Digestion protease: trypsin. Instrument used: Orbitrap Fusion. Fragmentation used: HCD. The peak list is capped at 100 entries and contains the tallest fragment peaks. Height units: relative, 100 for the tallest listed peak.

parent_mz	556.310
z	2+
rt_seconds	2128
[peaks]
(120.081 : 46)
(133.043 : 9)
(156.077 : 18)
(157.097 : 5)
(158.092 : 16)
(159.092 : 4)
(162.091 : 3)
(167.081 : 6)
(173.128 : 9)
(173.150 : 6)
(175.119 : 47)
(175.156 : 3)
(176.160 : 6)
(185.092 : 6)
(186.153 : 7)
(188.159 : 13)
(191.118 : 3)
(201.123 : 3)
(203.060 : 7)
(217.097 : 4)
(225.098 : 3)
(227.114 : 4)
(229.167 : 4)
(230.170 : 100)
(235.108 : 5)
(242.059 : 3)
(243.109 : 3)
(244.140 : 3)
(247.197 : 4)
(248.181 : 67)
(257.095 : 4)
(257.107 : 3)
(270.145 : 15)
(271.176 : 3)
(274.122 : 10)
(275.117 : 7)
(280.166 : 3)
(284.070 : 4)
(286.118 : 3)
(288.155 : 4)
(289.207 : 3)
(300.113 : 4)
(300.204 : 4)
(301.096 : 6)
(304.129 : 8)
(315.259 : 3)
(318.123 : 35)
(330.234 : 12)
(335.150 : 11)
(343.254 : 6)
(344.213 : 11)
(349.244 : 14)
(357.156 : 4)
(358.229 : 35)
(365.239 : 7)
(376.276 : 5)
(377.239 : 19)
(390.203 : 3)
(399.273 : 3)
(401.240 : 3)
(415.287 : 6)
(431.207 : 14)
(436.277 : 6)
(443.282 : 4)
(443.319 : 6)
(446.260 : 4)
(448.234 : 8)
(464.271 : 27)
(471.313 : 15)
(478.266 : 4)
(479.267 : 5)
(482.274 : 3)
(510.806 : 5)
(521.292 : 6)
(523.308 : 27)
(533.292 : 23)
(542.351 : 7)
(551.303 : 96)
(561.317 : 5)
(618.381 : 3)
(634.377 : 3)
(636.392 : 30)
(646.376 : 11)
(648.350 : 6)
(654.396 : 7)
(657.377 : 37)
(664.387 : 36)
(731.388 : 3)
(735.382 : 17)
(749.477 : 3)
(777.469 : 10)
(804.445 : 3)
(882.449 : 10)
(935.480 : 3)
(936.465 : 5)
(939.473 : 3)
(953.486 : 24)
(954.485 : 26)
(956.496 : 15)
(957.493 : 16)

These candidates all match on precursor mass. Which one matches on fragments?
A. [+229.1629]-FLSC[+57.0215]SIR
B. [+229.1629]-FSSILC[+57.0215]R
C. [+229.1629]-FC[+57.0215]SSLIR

Choice B ([+229.1629]-FSSILC[+57.0215]R).

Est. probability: 0.99
Peak labels: y(1) (175.119), y(2) (335.150), y(3) (448.234), y(4) (561.317), y(5) (648.350), y(6) (735.382), b(1) (377.239), b(2) (464.271), b(3) (551.303), b(4) (664.387), b(5) (777.469), y(1)-NH3 (158.092), y(2)-NH3 (318.123), y(3)-NH3 (431.207), b(2)-H2O (446.260), b(3)-H2O (533.292), b(4)-H2O (646.376), a(1) (349.244), a(2) (436.277), a(3) (523.308), a(4) (636.392), a(5) (749.477), int. SSI-H2O (270.145), int. SSI (288.155), int. SSIL (401.240), imm F (120.081), imm C(cam) (133.043), cleaved tag (230.170)